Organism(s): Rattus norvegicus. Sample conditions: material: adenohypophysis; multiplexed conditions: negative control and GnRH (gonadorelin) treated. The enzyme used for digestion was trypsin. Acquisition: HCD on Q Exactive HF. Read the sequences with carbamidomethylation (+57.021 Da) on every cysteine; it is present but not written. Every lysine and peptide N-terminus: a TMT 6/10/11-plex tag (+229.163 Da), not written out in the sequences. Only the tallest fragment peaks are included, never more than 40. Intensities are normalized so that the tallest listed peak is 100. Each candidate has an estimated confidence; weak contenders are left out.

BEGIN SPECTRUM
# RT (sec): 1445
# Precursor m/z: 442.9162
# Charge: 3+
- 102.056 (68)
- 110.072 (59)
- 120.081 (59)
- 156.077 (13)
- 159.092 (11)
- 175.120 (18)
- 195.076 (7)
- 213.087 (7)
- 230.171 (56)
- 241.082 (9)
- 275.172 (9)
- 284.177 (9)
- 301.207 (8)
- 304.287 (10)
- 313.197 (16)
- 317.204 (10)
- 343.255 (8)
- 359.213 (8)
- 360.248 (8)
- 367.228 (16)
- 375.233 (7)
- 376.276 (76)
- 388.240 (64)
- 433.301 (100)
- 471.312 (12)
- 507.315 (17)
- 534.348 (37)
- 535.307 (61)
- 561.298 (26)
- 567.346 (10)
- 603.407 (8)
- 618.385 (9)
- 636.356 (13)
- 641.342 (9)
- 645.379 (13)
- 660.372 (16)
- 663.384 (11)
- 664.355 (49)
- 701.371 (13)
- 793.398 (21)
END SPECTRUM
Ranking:
  SAFEETGK (prob. 99%)
Error: +2.6 ppm
Explained intensity: 68%
Cleavages seen: 7 of 7
What each peak is: 102.056 -> Imm-E; 120.081 -> Imm-F; 230.171 -> intact tag; 317.204 -> b1; 360.248 -> a2; 376.276 -> y1; 388.240 -> b2; 433.301 -> y2; 507.315 -> a3; 534.348 -> y3; 535.307 -> b3; 636.356 -> a4; 645.379 -> y4-H2O; 663.384 -> y4; 664.355 -> b4; 793.398 -> b5